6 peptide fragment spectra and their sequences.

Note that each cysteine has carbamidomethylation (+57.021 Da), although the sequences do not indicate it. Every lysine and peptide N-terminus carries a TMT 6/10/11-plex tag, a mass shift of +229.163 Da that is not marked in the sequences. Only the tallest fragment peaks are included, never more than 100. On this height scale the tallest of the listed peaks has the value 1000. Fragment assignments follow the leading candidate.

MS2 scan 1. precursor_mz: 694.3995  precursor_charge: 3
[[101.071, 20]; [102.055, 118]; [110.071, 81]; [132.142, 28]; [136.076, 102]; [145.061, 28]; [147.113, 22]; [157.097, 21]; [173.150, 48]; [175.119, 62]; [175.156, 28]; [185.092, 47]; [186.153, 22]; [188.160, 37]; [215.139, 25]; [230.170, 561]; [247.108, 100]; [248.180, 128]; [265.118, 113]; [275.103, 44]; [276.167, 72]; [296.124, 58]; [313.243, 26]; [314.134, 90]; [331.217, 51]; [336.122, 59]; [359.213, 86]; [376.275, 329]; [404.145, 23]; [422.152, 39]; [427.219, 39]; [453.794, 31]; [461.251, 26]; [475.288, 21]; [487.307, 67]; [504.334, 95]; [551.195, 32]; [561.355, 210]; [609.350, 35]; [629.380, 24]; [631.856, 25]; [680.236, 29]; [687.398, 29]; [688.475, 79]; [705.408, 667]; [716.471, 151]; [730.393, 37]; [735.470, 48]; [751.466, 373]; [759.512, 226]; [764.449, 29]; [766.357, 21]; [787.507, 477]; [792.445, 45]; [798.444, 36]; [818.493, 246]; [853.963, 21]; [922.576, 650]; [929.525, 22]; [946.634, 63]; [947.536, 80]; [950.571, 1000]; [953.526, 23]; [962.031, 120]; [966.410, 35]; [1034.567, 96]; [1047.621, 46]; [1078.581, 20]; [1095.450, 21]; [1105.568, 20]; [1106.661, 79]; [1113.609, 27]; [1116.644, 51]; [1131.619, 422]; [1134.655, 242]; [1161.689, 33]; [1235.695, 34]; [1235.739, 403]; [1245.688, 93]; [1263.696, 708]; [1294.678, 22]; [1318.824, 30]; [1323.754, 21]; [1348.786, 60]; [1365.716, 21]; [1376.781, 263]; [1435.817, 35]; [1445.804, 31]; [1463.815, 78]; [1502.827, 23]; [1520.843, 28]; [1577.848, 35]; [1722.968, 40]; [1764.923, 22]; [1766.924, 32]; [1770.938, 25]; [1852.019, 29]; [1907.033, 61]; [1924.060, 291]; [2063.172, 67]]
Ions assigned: 101.07: imm Q, 102.06: imm E, 136.08: imm Y, 145.06: int SG, 157.10: int PS-CO, 185.09: int PS, 230.17: cleaved tag, 296.12: int PSE-H2O, 314.13: int PSE, 331.22: a1+, 359.21: b1+, 376.28: y1+, 427.22: int PSEL, 487.31: y2-NH3+, 504.33: y2+, 561.36: y3+, 687.40: y5-H2O+, 688.48: a2+, 705.41: y5+, 716.47: b2+, 759.51: a3+, 787.51: b3+, 818.49: y6+, 922.58: a4+, 929.53: y7-H2O+, 947.54: y7+, 950.57: b4+, 1034.57: y8+, 1047.62: b5+, 1106.66: a6+, 1113.61: y9-H2O+, 1116.64: b6-H2O+, 1131.62: y9+, 1134.66: b6+, 1235.70: a7+, 1245.69: b7-H2O+, 1263.70: b7+, 1294.68: y10+, 1348.79: a8+, 1365.72: y11+, 1376.78: b8+, 1435.82: a9+, 1445.80: b9-H2O+, 1463.82: b9+, 1502.83: b10-H2O+, 1520.84: b10+, 1577.85: b11+, 1722.97: y12+
Best candidate: EKAYPSELSGGQK
Estimated confidence: confident, 99%
Monoisotopic mass: 2080.1773 Da
Mass error: -0.3 ppm
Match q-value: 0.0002
Neutral mass: 2080.177 Da

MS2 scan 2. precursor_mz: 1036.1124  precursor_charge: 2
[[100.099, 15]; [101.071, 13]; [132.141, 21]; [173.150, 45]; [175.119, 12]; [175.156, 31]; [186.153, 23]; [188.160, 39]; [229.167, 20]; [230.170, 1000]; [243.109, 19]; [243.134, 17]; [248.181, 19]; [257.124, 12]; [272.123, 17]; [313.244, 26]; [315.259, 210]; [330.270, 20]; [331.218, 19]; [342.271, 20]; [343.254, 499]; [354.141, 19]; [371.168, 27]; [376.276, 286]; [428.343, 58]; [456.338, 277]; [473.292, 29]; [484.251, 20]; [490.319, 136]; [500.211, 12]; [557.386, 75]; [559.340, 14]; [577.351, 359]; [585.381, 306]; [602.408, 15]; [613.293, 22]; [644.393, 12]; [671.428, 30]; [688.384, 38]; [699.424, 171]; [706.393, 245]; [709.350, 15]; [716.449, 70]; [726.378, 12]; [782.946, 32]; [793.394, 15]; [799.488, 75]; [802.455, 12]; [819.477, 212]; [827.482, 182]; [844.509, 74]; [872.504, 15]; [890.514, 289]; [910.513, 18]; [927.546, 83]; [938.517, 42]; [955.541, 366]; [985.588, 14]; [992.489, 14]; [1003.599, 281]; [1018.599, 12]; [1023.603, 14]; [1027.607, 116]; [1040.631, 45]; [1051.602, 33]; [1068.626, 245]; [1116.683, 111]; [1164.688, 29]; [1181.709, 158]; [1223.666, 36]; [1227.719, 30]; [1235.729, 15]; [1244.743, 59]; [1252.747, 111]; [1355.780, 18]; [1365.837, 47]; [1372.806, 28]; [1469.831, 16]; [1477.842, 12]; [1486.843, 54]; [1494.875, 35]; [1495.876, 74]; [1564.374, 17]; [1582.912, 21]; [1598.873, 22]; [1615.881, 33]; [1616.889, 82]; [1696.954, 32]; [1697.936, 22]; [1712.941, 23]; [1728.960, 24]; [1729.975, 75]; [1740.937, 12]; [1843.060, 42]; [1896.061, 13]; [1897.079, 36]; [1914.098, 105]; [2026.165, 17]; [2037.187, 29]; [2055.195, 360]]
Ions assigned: 101.07: imm Q, 230.17: cleaved tag, 243.11: int NQ, 243.13: int LE, 257.12: int QQ, 315.26: a1+, 343.25: b1+, 371.17: int NQQ, 376.28: y1+, 428.34: a2+, 456.34: b2+, 473.29: y2-NH3+, 484.25: int NQQI, 490.32: y2+, 500.21: int ENQQ, 557.39: a3+, 559.34: y3-H2O+, 577.35: y3+, 585.38: b3+, 671.43: a4+, 688.38: y4-H2O+, 699.42: b4+, 706.39: y4+, 799.49: a5+, 802.46: y5-NH3+, 819.48: y5+, 827.48: b5+, 872.50: y6-H2O+, 890.51: y6+, 927.55: a6+, 938.52: b6-NH3+, 955.54: b6+, 985.59: y7-H2O+, 1003.60: y7+, 1027.61: prec-NH3++, 1040.63: a7+, 1051.60: b7-NH3+, 1068.63: b7+, 1116.68: y8+, 1164.69: b8-NH3+, 1181.71: b8+, 1227.72: y9-NH3+, 1235.73: b9-NH3+, 1244.74: y9+, 1252.75: b9+, 1355.78: y10-NH3+, 1365.84: b10+, 1372.81: y10+, 1477.84: b11-NH3+, 1486.84: y11+, 1494.88: b11+, 1598.87: y12-NH3+, 1615.88: y12+, 1728.96: y13+
Best candidate: LLENQQILALESNK
Estimated confidence: confident, 99%
Monoisotopic mass: 2070.2090 Da
Mass error: +0.6 ppm
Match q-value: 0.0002
Neutral mass: 2070.210 Da

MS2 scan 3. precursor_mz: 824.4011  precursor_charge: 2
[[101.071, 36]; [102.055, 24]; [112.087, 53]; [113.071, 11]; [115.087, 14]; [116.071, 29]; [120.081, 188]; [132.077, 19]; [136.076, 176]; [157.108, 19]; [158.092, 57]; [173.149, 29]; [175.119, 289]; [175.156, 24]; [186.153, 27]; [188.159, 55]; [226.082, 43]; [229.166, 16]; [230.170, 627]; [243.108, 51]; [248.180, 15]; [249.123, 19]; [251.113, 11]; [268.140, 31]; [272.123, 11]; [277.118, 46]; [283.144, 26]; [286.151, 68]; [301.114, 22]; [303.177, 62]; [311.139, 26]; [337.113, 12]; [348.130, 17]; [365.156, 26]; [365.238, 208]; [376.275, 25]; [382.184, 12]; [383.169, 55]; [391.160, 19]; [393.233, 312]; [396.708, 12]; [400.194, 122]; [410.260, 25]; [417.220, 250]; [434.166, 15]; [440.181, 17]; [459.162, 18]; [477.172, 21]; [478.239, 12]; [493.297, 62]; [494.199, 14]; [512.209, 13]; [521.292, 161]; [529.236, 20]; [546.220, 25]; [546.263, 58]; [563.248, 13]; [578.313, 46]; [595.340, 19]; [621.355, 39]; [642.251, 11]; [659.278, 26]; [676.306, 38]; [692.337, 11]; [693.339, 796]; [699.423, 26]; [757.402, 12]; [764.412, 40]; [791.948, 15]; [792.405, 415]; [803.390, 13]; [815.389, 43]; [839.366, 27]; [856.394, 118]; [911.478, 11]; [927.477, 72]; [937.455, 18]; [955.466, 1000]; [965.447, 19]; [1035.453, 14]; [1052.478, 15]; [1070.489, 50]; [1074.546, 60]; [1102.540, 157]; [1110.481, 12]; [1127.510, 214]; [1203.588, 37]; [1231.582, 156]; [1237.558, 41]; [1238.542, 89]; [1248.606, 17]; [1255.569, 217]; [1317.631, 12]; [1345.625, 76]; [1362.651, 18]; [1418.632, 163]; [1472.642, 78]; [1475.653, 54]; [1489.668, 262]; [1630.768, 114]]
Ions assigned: 101.07: imm Q, 102.06: imm E, 112.09: imm R-NH3, 120.08: imm F, 136.08: imm Y, 157.11: y1-H2O+, 158.09: y1-NH3+, 175.12: y1+, 230.17: cleaved tag, 243.11: int NQ, 249.12: int FE-CO, 272.12: int GDV, 277.12: int FE, 283.14: int YF-CO, 286.15: y2-NH3+, 301.11: int QGD, 303.18: y2+, 311.14: int YF, 365.24: a1+, 391.16: int FEN, 393.23: b1+, 400.19: y3-NH3+, 417.22: y3+, 440.18: int YFE, 478.24: y7++, 493.30: a2+, 521.29: b2+, 529.24: y4-NH3+, 546.26: y4+, 578.31: b3+, 693.34: b4+, 764.41: a5+, 792.41: b5+, 815.39: prec-H2O++, 839.37: y6-NH3+, 856.39: y6+, 927.48: a6+, 937.46: b6-H2O+, 955.47: b6+, 1052.48: y8-H2O+, 1070.49: y8+, 1074.55: a7+, 1102.54: b7+, 1110.48: y9-NH3+, 1127.51: y9+, 1203.59: a8+, 1231.58: b8+, 1237.56: y10-H2O+, 1238.54: y10-NH3+, 1255.57: y10+, 1317.63: a9+, 1345.63: b9+
Best candidate: YQGDVYFENQR
Estimated confidence: confident, 99%
Monoisotopic mass: 1646.7892 Da
Mass error: -0.9 ppm
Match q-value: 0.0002
Neutral mass: 1646.788 Da

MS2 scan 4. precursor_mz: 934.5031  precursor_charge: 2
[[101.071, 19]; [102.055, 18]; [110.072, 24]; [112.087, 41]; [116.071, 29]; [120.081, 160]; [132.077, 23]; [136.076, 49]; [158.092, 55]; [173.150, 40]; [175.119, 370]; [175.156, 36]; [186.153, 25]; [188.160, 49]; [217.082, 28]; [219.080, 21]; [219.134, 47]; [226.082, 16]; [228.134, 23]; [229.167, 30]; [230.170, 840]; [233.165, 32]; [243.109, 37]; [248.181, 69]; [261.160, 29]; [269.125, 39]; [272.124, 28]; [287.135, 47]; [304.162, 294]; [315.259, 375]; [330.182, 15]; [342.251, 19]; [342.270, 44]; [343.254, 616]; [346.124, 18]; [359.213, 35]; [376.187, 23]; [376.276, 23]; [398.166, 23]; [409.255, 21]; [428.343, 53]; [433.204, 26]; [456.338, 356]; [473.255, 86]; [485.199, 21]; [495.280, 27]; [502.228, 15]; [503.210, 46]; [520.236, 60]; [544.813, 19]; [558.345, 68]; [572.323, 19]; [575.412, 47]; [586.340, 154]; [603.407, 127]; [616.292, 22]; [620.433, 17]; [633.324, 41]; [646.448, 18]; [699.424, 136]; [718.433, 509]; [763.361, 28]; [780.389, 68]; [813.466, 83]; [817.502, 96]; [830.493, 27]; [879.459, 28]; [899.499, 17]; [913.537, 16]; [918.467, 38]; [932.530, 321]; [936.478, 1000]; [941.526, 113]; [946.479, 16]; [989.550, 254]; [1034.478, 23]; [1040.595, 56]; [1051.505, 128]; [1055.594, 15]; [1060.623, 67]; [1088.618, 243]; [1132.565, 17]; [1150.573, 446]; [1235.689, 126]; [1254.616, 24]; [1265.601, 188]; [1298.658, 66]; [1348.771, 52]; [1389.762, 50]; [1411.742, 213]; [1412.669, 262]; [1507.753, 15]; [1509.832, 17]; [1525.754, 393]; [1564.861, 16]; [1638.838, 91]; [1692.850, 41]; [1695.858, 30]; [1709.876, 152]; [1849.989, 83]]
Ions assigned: 102.06: imm E, 112.09: imm R-NH3, 120.08: imm F, 158.09: y1-NH3+, 175.12: y1+, 217.08: int SE, 230.17: cleaved tag, 233.17: int LF-CO, 261.16: int LF, 272.12: int VDG, 287.14: y2-NH3+, 304.16: y2+, 315.26: a1+, 343.25: b1+, 346.12: int SEE, 376.19: int LFD, 428.34: a2+, 433.20: y3+, 456.34: b2+, 502.23: y4-H2O+, 503.21: y4-NH3+, 520.24: y4+, 575.41: a3+, 603.41: b3+, 616.29: y5-NH3+, 633.32: y5+, 718.43: b4+, 763.36: y6-NH3+, 780.39: y6+, 817.50: b5+, 879.46: y7+, 918.47: y8-H2O+, 932.53: b6+, 936.48: y8+, 989.55: b7+, 1034.48: y9-NH3+, 1051.51: y9+, 1060.62: a8+, 1088.62: b8+, 1132.57: y10-H2O+, 1150.57: y10+, 1235.69: b9+, 1265.60: y11+, 1348.77: b10+, 1412.67: y12+, 1507.75: y13-H2O+, 1525.75: y13+
Best candidate: ILFDVDGVFLSEER
Estimated confidence: confident, 99%
Monoisotopic mass: 1866.9930 Da
Mass error: -0.7 ppm
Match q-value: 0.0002
Neutral mass: 1866.992 Da

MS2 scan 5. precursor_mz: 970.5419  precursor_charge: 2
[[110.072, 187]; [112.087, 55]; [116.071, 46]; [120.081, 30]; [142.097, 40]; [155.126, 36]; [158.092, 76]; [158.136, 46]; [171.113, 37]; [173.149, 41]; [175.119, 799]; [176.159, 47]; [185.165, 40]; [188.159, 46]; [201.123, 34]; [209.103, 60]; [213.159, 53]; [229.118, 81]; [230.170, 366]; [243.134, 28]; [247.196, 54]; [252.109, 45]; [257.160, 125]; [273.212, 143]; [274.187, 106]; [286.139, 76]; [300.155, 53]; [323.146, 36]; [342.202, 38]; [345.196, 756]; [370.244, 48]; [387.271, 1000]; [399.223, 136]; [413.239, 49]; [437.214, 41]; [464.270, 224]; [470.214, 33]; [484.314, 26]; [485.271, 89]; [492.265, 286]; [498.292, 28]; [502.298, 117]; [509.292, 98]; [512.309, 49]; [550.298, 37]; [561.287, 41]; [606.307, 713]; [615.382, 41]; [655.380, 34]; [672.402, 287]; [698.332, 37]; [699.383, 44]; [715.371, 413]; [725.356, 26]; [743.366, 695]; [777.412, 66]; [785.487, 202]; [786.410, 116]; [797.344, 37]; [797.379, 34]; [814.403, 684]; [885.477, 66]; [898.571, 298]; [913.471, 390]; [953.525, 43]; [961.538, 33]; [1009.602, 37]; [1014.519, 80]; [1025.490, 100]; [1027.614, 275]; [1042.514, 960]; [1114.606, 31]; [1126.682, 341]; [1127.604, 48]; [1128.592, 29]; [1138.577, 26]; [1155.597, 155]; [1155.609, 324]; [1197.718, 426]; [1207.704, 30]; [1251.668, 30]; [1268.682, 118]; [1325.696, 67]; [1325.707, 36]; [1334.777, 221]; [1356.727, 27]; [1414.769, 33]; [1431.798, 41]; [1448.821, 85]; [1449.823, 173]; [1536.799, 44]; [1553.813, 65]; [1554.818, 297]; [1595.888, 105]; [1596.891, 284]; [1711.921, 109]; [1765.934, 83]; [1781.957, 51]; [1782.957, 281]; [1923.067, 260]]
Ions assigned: 110.07: imm H, 112.09: imm R-NH3, 120.08: imm F, 158.09: y1-NH3+, 171.11: int AV, 175.12: y1+, 185.17: int IV-CO, 201.12: int VE-CO, 209.10: int HA, 213.16: int IV, 229.12: int VE, 230.17: cleaved tag, 243.13: int EI, 252.11: int NH, 257.16: y2-NH3+, 274.19: y2+, 286.14: int GID, 300.16: int AVE, 323.15: int NHA, 342.20: int VEI, 345.20: b1+, 370.24: y3-NH3+, 387.27: y3+, 399.22: int IGID, 413.24: int AVEI, 437.21: int HAVE, 464.27: a2+, 470.21: int FNHA, 485.27: y4-NH3+, 492.27: b2+, 502.30: y4+, 606.31: b3+, 615.38: y5+, 655.38: y6-NH3+, 672.40: y6+, 715.37: a4+, 725.36: b4-H2O+, 743.37: b4+, 777.41: b12++, 785.49: y7+, 786.41: a5+, 797.38: b5-NH3+, 814.40: b5+, 885.48: a6+, 898.57: y8+, 913.47: b6+, 961.54: prec-H2O++, 1009.60: y9-H2O+, 1014.52: a7+, 1025.49: b7-NH3+, 1027.61: y9+, 1042.51: b7+, 1126.68: y10+, 1127.60: a8+, 1138.58: b8-NH3+, 1155.60: b8+, 1197.72: y11+, 1268.68: b9+, 1325.71: b10+, 1334.78: y12+, 1431.80: y13-NH3+, 1448.82: y13+, 1536.80: b12-NH3+, 1553.81: b12+, 1595.89: y14+
Best candidate: DFNHAVEIIGIDIVR
Estimated confidence: confident, 99%
Monoisotopic mass: 1939.0730 Da
Mass error: -1.9 ppm
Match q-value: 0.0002
Neutral mass: 1939.069 Da

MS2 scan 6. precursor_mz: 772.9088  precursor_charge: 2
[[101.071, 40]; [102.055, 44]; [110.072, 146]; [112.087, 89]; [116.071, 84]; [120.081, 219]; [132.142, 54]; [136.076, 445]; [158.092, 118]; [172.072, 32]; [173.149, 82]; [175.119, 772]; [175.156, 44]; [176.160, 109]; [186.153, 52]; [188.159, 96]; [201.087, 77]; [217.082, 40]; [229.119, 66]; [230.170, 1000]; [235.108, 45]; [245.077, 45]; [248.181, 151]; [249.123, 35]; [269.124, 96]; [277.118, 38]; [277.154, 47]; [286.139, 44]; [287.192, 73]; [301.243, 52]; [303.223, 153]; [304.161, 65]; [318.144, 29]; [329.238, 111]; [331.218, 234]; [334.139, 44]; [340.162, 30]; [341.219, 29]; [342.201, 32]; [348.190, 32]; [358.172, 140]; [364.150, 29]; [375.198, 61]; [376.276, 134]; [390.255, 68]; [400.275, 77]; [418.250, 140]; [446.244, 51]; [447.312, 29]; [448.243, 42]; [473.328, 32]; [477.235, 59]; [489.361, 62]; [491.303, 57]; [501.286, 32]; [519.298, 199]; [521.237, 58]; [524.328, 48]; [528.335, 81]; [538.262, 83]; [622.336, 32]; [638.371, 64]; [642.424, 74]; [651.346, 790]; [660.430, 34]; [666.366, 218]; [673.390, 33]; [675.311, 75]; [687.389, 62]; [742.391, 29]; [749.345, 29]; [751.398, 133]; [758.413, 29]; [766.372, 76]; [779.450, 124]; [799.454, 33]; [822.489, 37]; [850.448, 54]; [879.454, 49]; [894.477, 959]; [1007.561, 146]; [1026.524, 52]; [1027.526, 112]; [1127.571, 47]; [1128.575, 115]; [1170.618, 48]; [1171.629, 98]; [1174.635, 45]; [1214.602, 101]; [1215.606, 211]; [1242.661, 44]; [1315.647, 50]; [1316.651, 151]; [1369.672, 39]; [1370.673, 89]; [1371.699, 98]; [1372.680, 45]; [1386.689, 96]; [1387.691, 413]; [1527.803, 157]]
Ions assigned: 102.06: imm E, 112.09: imm R-NH3, 120.08: imm F, 136.08: imm Y, 158.09: y1-NH3+, 175.12: y1+, 201.09: int AE, 229.12: int LD, 230.17: cleaved tag, 235.11: int YA, 249.12: int TF, 277.15: int IY, 303.22: a1+, 304.16: y2+, 331.22: b1+, 342.20: int LDI, 348.19: int IYA, 358.17: y3-NH3+, 364.15: int YAE, 375.20: y3+, 390.26: a2+, 418.25: b2+, 477.24: int TFLD, 491.30: a3+, 501.29: b3-H2O+, 519.30: b3+, 521.24: y4-NH3+, 538.26: y4+, 638.37: a4+, 651.35: y5+, 666.37: b4+, 749.35: y6-NH3+, 766.37: y6+, 779.45: b5+, 879.45: y7+, 894.48: b6+, 1007.56: b7+, 1026.52: y8+, 1127.57: y9+, 1170.62: b8+, 1214.60: y10+
Best candidate: TSTFLDIYAER
Estimated confidence: confident, 99%
Monoisotopic mass: 1543.8085 Da
Mass error: -3.5 ppm
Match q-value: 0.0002
Neutral mass: 1543.803 Da

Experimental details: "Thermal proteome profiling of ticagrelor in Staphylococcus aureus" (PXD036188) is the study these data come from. organism=Staphylococcus aureus. Two-dimensional thermal proteome profiling (temperature and ticagrelor concentration) was used to find proteins whose stability or abundance changes when Staphylococcus aureus lysate or live cells are exposed to the antiplatelet drug ticagrelor. This was part of a study of drug combinations in Gram-positive bacteria, where ticagrelor synergised with cationic antibiotics. Digestion of the proteins employed trypsin. Instrument | Q Exactive.